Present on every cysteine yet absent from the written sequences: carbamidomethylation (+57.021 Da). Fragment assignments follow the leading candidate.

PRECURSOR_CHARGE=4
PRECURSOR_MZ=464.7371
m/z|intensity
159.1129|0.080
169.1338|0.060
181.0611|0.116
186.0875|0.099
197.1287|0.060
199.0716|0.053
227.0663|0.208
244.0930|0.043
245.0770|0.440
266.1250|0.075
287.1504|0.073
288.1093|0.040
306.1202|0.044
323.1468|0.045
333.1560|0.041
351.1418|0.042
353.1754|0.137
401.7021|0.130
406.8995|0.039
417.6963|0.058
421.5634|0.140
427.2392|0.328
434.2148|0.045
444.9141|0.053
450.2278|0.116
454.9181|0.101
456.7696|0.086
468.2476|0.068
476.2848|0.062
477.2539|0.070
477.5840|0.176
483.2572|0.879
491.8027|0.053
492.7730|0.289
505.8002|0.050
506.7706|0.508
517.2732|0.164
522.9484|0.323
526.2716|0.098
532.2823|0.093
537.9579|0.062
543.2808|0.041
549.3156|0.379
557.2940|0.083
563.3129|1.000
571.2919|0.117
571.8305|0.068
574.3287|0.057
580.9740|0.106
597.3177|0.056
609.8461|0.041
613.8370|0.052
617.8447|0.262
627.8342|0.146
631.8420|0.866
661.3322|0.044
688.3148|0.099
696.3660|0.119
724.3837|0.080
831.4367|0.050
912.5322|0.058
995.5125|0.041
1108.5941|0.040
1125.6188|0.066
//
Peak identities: {"y_14(3+)": 580.9740, "b_5(2+)": 353.1754, "b_6(2+)": 401.7021, "b_7(2+)": 450.2278, "b_8(2+)": 506.7706, "b_9": 1125.6188, "b_9(2+)": 563.3129, "b_10(2+)": 631.8420, "b_10(3+)": 421.5634, "b_12(2+)": 724.3837, "b_12(3+)": 483.2572, "b_13(3+)": 532.2823, "y_2-H2O": 244.0930, "y_2-NH3": 245.0770, "b_4-H2O(2+)": 287.1504, "b_5-NH3": 688.3148, "b_8-NH3": 995.5125, "b_9-NH3": 1108.5941, "internal QG": 186.0875, "internal HQ": 266.1250, "internal HQG": 323.1468, "internal QGF": 333.1560, "internal RYN": 434.2148}
Assignment: DRRYNPPIIHQGFQD [0.99]
Modified residues: none
Formula: C82H122N26O24
Theoretical neutral mass: 1854.9125 Da
Backbone bonds with an ion: 9 of 14
Protein match: C-C motif chemokine 6 (Ccl6, P27784)

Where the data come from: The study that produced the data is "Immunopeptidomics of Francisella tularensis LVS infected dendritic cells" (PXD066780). A protease was not used on the sample before the peptides were measured. The mass spectrometer was Q Exactive.